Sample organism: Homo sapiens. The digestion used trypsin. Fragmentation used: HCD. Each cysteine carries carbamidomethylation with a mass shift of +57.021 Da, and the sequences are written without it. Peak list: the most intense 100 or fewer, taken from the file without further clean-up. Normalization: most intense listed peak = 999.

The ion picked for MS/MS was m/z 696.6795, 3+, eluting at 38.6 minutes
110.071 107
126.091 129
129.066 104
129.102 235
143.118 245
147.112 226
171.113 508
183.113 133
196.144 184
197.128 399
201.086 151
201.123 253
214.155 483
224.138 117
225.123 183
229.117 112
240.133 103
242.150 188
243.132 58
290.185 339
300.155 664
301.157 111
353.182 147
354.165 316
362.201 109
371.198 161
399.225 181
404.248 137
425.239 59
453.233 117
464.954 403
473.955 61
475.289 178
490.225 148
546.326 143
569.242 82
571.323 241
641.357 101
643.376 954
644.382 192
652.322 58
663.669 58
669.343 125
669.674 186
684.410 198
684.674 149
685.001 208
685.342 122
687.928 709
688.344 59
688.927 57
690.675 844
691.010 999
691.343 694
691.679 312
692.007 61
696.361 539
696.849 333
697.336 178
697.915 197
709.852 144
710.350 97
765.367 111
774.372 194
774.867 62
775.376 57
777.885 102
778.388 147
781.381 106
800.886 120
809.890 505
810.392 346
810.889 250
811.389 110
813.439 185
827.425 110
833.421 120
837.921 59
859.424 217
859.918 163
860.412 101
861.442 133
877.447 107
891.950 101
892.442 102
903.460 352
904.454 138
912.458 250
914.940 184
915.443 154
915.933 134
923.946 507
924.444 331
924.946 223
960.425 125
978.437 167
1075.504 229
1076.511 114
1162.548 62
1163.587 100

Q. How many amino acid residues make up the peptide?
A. Residues: 18.

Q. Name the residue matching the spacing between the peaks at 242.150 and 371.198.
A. Subtraction gives 129.048, which matches the residue mass of glutamate (E) (129.043).

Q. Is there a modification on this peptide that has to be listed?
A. Yes, record oxidation on M9.

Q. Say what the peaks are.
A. 110.07 = immonium H, 129.10 = y1-H2O+, 147.11 = y1+, 214.16 = a2+, 224.14 = b2-H2O+, 225.12 = b2-NH3+, 242.15 = b2+, 300.16 = internal EVA, 301.16 = internal EVA isotope, 353.18 = b3-H2O+, 354.17 = b3-NH3+, 371.20 = b3+, 453.23 = b4-NH3+, 571.32 = y5+, 652.32 = b6-H2O+, 684.41 = y6+, 690.68 = precursor-H2O+++, 691.01 = precursor-H2O+++ isotope, 691.34 = precursor-H2O+++ 2nd isotope, 691.68 = precursor-H2O+++ 3rd isotope, 709.85 = y12++, 710.35 = y12++ isotope, 765.37 = y13-H2O++, 774.37 = y13++, 774.87 = y13++ isotope, 775.38 = y13++ 2nd isotope, 800.89 = y14-H2O++, 809.89 = y14++, 810.39 = y14++ isotope, 810.89 = y14++ 2nd isotope, 811.39 = y14++ 3rd isotope, 813.44 = y7+, 859.42 = b15++, 859.92 = b15++ isotope, 860.41 = b15++ 2nd isotope, 891.95 = y16-CH4SO++, 914.94 = y16-H2O++, 915.44 = y16-H2O++ isotope, 923.95 = y16++, 924.44 = y16++ isotope, 924.95 = y16++ 2nd isotope

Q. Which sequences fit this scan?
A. QIEVAEKEM(ox)NSELSLSHK
Assignment confidence: 0.99

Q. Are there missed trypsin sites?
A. Cleavage did not occur after K7; the total is 1.

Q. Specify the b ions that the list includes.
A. b2, b3 and b15.